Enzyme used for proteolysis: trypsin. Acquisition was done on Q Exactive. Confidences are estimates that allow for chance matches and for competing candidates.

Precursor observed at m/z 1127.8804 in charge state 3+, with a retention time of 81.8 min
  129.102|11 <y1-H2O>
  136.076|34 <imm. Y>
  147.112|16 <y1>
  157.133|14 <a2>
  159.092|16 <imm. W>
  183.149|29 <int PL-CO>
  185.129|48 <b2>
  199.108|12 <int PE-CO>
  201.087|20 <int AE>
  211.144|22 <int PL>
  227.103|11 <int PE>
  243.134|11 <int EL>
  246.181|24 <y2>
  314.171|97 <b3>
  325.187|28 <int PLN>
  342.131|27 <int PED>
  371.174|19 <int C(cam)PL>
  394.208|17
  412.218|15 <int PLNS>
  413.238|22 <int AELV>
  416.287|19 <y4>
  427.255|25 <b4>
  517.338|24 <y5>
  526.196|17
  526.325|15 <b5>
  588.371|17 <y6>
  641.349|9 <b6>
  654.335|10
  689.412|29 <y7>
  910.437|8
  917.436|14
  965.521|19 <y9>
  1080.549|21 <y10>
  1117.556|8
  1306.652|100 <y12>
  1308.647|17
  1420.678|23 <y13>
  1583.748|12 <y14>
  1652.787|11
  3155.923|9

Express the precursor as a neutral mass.
3380.619 Da, which is the difference m/z − 1.00728 multiplied by 3.

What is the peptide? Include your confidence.
IAELVDEGTWC(cam)PLNSLYNPEDFETATGIVK (99%)